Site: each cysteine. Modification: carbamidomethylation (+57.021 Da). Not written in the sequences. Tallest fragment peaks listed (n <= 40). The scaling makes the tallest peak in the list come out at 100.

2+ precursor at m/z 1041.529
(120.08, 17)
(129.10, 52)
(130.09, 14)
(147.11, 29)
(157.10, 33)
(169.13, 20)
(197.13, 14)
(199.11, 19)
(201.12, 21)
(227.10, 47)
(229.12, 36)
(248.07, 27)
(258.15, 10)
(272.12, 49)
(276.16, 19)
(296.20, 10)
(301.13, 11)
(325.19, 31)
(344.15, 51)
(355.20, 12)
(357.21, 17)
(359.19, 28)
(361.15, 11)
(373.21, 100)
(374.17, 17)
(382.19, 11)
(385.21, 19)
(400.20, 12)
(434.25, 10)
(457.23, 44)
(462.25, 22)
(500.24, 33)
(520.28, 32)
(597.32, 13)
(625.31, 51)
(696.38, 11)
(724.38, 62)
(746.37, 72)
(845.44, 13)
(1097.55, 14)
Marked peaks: y1 = 147.11; y2 = 276.16; y3 = 373.21; y4 = 520.28; y6 = 746.37; y7 = 845.44; b1 = 157.10; b2 = 272.12; b3 = 385.21; b4 = 500.24; y1-NH3 = 130.09; y2-H2O = 258.15; y3-H2O = 355.20; a1 = 129.10; a3 = 357.21; int. PV-CO = 169.13; int. PV = 197.13; int. PE-CO = 199.11; int. DL-CO = 201.12; int. PE = 227.10; int. DL = 229.12; int. HY = 301.13; int. PVQ = 325.19; int. DLD = 344.15; int. PEF = 374.17; int. HYV = 400.20; int. DLDI = 457.23; int. PVQH = 462.25; int. PVQHY = 625.31; int. PVQHYV = 724.38; imm(F) = 120.08
Candidate sequences: {"[+43.0058]-LDLDIPVQHYVPEFPEK": 0.99}
PTMs: carbamylation on the N-terminus
Formula: C97H144N22O29
Calculated mass: 2081.0470 Da
Taxon: Homo sapiens
Order taken from the database: I5-Y10, P12-E13

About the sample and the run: The sample material stems from Homo sapiens. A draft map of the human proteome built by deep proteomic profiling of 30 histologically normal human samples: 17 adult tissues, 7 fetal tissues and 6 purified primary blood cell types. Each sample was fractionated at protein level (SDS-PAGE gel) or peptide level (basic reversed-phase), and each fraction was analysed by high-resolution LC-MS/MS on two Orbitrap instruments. Experimental condition: clinical group: histologically normal; time: adult; material: CD4+ T cells; extract: basic reversed-phase peptide fractionation; method: basic reversed-phase fractionation, LTQ Orbitrap Velos; fraction: 23. The protease used was trypsin. Fragmented by HCD.